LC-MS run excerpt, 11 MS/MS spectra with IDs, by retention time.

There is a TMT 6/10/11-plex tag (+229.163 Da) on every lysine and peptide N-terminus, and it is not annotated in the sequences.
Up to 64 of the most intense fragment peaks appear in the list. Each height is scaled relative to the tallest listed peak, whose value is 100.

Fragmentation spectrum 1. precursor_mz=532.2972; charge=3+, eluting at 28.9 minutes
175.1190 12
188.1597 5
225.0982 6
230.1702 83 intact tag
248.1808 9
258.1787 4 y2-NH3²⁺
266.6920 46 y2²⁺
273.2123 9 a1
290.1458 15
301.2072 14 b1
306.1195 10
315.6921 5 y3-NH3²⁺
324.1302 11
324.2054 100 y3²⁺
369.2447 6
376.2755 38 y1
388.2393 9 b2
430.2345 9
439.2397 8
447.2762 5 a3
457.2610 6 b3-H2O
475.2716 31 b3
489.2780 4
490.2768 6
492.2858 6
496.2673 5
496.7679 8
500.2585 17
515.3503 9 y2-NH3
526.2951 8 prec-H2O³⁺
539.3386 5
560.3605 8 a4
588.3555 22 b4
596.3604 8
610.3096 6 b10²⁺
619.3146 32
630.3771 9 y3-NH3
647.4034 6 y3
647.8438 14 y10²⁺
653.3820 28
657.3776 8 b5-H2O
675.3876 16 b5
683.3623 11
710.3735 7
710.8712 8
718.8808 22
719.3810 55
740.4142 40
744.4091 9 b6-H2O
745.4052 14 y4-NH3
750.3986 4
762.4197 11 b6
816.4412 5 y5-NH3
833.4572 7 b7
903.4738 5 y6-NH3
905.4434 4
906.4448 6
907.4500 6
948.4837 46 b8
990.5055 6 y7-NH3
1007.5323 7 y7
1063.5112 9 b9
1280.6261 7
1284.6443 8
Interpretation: ASSLSSADDRK
Probability correct: 99%
Elemental formula: C60[13C]8H117N17[15N]2O24
Calculated monoisotopic mass: 1593.8728 Da
Precursor error: -1.9 ppm
Share of listed intensity explained: 60%
Bonds covered: 10 of 10
From protein: CAP, isoform R (CAP, Q966V0)
Residues: 634-644
Species: Drosophila melanogaster

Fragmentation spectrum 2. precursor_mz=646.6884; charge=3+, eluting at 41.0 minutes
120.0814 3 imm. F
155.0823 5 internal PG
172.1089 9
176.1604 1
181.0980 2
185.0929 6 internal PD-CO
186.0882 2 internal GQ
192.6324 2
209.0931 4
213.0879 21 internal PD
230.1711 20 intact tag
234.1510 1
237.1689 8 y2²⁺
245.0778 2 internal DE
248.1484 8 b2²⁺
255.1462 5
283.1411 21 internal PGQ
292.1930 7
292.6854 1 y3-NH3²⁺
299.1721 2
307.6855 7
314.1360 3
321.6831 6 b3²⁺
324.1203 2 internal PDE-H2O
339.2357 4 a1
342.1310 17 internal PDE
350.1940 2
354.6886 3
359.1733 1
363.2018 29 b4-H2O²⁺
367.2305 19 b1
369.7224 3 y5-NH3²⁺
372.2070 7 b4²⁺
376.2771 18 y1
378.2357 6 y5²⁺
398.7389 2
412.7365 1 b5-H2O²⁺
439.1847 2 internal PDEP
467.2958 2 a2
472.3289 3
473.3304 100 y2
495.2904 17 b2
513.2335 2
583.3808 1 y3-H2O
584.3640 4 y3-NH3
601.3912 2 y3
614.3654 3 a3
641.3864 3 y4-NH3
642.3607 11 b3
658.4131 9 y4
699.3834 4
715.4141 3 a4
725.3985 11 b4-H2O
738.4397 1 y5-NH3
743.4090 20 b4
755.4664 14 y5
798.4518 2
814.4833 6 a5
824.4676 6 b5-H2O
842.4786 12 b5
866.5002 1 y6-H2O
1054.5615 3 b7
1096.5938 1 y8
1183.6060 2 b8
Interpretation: HQFTVPDEPGQPK
Probability correct: 99%
Elemental formula: C82[13C]8H138N20[15N]2O25
Calculated monoisotopic mass: 1937.0413 Da
Precursor error: +1.1 ppm
Share of listed intensity explained: 88%
Bonds covered: 11 of 12
From protein: Bent, isoform F (bt, D1YSG0)
Residues: 7045-7057
Species: Drosophila melanogaster

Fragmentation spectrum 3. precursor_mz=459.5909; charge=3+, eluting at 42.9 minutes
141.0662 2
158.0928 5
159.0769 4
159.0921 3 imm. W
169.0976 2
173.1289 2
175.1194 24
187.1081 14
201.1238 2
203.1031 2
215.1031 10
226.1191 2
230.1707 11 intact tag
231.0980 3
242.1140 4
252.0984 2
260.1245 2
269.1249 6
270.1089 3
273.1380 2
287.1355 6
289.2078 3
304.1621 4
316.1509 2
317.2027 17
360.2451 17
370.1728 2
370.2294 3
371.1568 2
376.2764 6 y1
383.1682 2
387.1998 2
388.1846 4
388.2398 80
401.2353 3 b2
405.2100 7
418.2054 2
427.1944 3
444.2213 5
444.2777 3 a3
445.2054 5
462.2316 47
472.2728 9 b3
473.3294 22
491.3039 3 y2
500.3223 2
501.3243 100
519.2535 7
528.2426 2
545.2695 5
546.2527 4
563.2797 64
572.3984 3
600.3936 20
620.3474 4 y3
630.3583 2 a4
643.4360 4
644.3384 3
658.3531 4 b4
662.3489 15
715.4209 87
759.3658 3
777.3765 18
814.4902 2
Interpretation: NGAWVEDK
Probability correct: 90%
Elemental formula: C56[13C]8H99N13[15N]2O18
Calculated monoisotopic mass: 1375.7502 Da
Precursor error: +0.5 ppm
Share of listed intensity explained: 7%
Bonds covered: 6 of 7

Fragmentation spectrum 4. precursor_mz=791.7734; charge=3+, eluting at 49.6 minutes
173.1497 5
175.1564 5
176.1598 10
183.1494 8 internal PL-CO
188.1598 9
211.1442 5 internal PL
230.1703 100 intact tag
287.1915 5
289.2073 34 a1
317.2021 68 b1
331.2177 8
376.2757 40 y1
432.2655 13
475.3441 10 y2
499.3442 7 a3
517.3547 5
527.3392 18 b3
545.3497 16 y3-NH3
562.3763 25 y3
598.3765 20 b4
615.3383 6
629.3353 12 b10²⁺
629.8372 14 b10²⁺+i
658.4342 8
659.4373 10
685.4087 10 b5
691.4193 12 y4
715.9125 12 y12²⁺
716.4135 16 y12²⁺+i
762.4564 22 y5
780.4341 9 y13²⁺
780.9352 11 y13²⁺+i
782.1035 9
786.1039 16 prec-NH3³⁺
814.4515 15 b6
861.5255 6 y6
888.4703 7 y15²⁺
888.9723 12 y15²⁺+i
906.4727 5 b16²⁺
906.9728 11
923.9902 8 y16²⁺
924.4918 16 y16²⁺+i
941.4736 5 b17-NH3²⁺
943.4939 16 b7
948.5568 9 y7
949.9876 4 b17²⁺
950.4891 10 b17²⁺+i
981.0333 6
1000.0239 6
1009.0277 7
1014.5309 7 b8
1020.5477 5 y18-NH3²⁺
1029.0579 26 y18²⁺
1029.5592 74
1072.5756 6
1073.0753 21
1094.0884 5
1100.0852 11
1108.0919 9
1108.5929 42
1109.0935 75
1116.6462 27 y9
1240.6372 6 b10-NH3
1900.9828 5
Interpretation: SPLASEEASRPASVAESVK
Probability correct: 99%
Elemental formula: C96[13C]8H175N25[15N]2O35
Calculated monoisotopic mass: 2372.2953 Da
Precursor error: +1.3 ppm
Share of listed intensity explained: 64%
Bonds covered: 15 of 18
From protein: Microtubule-associated protein futsch (futsch, Q9W596)
Residues: 2025-2043
Species: Drosophila melanogaster

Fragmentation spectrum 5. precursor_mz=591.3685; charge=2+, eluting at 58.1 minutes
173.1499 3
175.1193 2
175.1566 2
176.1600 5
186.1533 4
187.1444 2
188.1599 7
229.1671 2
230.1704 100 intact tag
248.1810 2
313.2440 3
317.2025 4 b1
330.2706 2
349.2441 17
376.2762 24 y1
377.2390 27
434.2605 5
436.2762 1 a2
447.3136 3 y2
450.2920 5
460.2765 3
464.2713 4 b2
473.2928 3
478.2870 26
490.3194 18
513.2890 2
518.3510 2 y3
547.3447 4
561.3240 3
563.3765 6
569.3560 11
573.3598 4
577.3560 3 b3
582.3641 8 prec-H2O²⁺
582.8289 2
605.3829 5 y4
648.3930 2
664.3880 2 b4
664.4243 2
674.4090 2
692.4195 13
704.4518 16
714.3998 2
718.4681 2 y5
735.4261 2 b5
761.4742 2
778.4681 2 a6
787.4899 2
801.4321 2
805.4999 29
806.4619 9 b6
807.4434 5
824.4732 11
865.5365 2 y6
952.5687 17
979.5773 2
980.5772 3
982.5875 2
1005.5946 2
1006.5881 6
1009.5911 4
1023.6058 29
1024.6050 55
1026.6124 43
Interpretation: SFLSAAK
Probability correct: 90%
Elemental formula: C49[13C]8H94N10[15N]2O14
Calculated monoisotopic mass: 1180.7222 Da
Precursor error: +0.2 ppm
Share of listed intensity explained: 29%
Bonds covered: 6 of 6
From protein: GM08242p (Hydr1, Q95S61)
Residues: 304-310
Species: Drosophila melanogaster

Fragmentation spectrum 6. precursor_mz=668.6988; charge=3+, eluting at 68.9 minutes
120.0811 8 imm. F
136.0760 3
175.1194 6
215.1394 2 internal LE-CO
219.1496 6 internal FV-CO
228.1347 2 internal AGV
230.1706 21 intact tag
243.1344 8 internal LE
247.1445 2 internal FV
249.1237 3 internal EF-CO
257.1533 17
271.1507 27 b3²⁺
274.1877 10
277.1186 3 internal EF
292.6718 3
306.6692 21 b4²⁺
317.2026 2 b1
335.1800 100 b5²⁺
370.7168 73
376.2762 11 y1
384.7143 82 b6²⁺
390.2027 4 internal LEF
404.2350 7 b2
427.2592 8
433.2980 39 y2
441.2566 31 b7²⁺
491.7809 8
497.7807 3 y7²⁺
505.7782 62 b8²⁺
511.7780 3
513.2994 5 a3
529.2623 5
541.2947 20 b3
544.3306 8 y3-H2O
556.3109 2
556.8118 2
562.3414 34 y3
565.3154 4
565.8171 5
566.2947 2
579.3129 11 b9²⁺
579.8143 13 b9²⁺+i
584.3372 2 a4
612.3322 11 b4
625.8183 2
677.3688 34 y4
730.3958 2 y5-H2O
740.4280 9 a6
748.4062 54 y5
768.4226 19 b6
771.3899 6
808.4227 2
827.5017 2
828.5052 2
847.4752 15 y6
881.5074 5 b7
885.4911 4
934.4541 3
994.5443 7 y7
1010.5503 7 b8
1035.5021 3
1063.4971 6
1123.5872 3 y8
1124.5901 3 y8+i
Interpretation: SSHAGVLEFVADEGK
Probability correct: 99%
Elemental formula: C83[13C]8H144N20[15N]2O28
Calculated monoisotopic mass: 2003.0730 Da
Precursor error: +0.8 ppm
Share of listed intensity explained: 80%
Bonds covered: 14 of 14
From protein: Ubiquitin fusion degradation protein 1 homolog (Ufd1, Q9VTF9)
Residues: 74-88
Species: Drosophila melanogaster

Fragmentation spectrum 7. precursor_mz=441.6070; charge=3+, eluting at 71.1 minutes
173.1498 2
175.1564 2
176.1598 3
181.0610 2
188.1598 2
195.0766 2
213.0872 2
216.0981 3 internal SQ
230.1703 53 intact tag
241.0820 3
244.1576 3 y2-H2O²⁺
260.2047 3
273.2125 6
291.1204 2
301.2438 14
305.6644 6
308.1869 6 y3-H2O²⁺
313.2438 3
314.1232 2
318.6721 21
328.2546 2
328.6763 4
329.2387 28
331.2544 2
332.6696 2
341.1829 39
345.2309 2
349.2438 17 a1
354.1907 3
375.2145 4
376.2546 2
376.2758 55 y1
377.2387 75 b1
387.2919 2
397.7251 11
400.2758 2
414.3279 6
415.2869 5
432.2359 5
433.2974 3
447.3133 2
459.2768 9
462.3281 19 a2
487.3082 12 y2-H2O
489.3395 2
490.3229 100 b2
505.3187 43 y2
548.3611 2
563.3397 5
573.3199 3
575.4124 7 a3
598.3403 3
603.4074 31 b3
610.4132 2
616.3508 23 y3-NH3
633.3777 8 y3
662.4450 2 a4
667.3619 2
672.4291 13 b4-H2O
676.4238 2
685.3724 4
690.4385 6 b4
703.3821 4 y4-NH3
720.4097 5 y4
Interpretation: FLLSQEK
Probability correct: 99%
Elemental formula: C56[13C]8H105N11[15N]2O16
Calculated monoisotopic mass: 1321.8011 Da
Precursor error: -1.5 ppm
Share of listed intensity explained: 67%
Bonds covered: 6 of 6
From protein: Major facilitator superfamily (MFS) profile domain-containing protein (Dmel\CG31103, Q9VBV9)
Residues: 223-229
Species: Drosophila melanogaster

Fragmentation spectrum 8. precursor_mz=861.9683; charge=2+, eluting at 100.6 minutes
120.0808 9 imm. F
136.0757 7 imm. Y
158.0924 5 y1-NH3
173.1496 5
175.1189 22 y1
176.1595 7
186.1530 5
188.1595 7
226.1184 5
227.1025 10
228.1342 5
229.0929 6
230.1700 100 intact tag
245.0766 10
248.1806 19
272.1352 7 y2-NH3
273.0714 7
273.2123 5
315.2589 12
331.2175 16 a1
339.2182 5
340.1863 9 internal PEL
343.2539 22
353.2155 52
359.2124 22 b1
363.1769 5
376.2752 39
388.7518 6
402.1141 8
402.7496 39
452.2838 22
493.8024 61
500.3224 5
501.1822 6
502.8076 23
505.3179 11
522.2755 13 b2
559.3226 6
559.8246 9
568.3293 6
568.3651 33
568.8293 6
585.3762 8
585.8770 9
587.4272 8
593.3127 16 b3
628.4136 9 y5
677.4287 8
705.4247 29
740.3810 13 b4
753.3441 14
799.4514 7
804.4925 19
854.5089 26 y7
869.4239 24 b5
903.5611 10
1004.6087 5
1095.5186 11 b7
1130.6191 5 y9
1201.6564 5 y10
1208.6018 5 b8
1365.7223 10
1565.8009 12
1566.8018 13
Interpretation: EYAFEPELLINR
Probability correct: 99%
Elemental formula: C77[13C]4H124N17[15N]O23
Calculated monoisotopic mass: 1721.9191 Da
Precursor error: +1.7 ppm
Share of listed intensity explained: 35%
Bonds covered: 8 of 11
From protein: Isoform A of Chloride channel protein 2 (ClC-a, Q9VGH7-2)
Residues: 15-26
Species: Drosophila melanogaster

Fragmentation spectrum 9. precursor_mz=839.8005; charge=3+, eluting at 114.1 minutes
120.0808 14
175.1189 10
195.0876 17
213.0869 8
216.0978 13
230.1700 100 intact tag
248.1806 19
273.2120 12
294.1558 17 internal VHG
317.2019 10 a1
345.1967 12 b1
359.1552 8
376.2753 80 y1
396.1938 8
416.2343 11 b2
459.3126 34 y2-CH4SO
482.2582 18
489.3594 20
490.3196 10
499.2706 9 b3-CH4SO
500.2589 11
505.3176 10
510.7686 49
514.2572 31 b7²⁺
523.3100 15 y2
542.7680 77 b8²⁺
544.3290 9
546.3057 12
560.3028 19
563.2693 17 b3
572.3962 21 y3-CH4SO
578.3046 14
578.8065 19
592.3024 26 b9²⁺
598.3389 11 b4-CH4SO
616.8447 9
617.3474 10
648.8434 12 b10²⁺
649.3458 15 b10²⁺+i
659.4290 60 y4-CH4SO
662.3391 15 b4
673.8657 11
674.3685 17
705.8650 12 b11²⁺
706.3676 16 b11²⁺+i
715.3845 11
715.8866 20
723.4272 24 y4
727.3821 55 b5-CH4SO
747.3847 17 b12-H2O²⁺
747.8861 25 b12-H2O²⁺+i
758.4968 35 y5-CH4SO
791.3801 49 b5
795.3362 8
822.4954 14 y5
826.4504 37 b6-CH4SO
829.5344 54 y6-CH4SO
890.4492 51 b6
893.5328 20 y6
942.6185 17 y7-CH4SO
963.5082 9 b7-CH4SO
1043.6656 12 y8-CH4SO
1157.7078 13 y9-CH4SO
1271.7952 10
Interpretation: DAM[Oxidation]VEVHGVLNTIAVSLM[Oxidation]K
Probability correct: 99%
Elemental formula: C104[13C]8H191N25[15N]2O33S2
Calculated monoisotopic mass: 2516.3748 Da
Precursor error: +1.9 ppm
Share of listed intensity explained: 72%
Bonds covered: 16 of 18

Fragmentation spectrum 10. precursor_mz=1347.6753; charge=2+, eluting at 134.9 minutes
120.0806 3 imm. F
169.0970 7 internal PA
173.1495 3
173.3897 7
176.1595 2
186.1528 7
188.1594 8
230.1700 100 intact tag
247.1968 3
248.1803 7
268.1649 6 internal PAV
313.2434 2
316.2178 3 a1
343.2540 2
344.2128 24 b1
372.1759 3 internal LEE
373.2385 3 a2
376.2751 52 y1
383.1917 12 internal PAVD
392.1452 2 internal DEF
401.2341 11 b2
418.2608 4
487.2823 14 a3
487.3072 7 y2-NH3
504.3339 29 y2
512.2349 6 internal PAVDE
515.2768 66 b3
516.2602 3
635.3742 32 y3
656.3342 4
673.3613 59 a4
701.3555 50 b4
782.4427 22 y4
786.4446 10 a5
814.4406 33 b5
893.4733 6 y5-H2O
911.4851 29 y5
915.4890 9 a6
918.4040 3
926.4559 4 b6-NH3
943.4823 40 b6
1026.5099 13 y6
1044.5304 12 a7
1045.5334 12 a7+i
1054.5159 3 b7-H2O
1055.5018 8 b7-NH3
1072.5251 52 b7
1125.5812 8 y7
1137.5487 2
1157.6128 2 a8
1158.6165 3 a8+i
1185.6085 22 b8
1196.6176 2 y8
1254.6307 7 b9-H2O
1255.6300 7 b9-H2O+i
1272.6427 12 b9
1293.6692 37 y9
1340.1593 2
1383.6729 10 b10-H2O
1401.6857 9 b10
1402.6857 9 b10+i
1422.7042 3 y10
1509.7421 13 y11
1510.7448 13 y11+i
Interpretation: NGNWLEEISEPAVDEFMQK
Probability correct: 99%
Elemental formula: C114[13C]8H186N26[15N]2O38S
Calculated monoisotopic mass: 2693.3413 Da
Precursor error: -1.9 ppm
Share of listed intensity explained: 94%
Bonds covered: 18 of 18

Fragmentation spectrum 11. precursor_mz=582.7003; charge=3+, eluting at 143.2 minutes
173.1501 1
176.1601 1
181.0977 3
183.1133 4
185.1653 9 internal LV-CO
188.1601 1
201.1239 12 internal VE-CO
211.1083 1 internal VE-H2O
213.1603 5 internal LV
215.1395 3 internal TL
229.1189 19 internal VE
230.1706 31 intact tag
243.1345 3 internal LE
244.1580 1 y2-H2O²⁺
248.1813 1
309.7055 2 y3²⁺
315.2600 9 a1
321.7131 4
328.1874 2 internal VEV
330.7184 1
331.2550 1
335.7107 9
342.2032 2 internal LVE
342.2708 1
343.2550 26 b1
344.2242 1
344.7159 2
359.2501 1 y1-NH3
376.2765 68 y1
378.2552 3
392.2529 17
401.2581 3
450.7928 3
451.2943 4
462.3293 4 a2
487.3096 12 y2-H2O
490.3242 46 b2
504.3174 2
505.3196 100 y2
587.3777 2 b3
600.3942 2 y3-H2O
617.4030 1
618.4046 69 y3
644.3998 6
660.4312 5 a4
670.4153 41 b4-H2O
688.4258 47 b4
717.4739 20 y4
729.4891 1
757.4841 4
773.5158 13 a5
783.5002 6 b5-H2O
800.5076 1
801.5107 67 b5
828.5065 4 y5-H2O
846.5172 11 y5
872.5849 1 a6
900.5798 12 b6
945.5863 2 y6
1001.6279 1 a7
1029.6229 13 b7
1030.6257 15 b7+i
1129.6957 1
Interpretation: IFPTLVEVLEK
Probability correct: 99%
Elemental formula: C78[13C]8H142N14[15N]2O21
Calculated monoisotopic mass: 1745.0745 Da
Precursor error: +2.6 ppm
Share of listed intensity explained: 90%
Bonds covered: 10 of 10

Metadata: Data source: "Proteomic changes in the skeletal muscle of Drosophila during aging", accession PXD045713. Source organism: Drosophila melanogaster. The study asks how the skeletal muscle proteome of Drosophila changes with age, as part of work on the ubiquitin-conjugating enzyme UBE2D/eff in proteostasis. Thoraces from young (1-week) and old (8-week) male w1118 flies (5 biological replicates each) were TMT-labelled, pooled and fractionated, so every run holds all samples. enzyme=trypsin. Setup: Orbitrap Fusion, HCD.